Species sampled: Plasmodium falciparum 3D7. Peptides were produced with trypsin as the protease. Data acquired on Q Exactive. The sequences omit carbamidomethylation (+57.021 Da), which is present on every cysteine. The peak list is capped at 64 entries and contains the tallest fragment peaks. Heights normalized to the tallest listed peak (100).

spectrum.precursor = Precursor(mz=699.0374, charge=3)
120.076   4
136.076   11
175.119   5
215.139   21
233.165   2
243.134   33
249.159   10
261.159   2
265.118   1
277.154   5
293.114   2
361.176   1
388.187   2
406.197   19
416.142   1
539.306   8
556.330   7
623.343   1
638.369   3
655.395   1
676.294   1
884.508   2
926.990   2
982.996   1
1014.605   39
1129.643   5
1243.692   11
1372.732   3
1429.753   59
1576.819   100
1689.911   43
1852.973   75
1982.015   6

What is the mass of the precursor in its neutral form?
It comes to 2094.090 Da, via (m/z − 1.00728) × 3.

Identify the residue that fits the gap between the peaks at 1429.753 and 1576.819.
Subtraction gives 147.066, which matches the residue mass of phenylalanine (F) (147.068).

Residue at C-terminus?
Arginine, R.

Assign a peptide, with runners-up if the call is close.
IEYLFGENDIFVVPQRR
ID confidence: almost certain, 99%

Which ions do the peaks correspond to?
Imm-Y 136.076
y1 175.119
a2 215.139
int(LF-CO) 233.165
b2 243.134
int(YL-CO) 249.159
int(LF) 261.159
int(EY-CO) 265.118
int(YL) 277.154
int(EY) 293.114
b3-H2O 388.187
b3 406.197
int(GEND) 416.142
y4-NH3 539.306
y4 556.330
y5-NH3 638.369
y5 655.395
y7-NH3 884.508
y15^2 926.990
y16-NH3^2 982.996
y9 1129.643
y10 1243.692
y11 1372.732
y12 1429.753
y13 1576.819
y14 1689.911
y15 1852.973
y16 1982.015

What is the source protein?
Merozoite surface protein P92 (PF92, Q8ID66), residues 639 to 655.

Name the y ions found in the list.
y1, y4, y5, y9, y10, y11, y12, y13, y14, y15 and y16.

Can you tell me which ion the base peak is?
The peak at m/z 1576.819 belongs to y13, i.e. the last 13 residues (FGENDIFVVPQRR), charge 1+.